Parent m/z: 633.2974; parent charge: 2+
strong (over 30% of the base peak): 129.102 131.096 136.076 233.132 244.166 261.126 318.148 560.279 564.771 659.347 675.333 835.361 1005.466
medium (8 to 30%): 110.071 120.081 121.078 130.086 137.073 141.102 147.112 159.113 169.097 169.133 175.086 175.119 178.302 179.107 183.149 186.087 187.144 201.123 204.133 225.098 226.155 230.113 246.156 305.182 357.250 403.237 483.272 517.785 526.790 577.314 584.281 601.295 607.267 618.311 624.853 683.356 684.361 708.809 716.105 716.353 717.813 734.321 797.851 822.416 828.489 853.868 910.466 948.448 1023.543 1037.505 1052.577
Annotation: y1 at 147.112, y2 at 204.133, y3 at 305.182, y6 at 618.311, y7 at 675.333, y8 at 835.361, y9 at 948.448, y10 at 1005.466, b2 at 261.126, b3 at 318.148, y1-H2O at 129.102, y1-NH3 at 130.086, b6-CH4SO at 584.281, a2 at 233.132, prec-CH4SO²⁺ at 601.295
Proposed sequence: M[Oxidation]IGIC[Carbamidomethyl]GPSETGK
Conf.: confident
Could also be: n/a
Monoisotopic mass: 1264.5792 Da
Error: +0.9 ppm
Protein match: Disease resistance protein RLM3 (RLM3, Q9FT77)
Taxon: Arabidopsis thaliana
Measured neutral mass: 1264.580 Da
Order not fixed by the main ion series: M1-I2, P7-E9

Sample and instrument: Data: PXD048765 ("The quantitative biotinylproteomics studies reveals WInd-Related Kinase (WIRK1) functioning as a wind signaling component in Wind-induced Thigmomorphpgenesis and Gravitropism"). Derived from Arabidopsis thaliana. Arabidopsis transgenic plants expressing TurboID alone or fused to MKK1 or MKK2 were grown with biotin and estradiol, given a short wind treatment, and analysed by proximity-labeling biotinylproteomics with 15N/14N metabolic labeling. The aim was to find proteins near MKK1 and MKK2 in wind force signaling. Sample details: material: aerial parts; treatment: wind 4 m/s for 5 min; genotype: MKK1-TurboID transgenic. For these measurements the instrument was Orbitrap Fusion Lumos.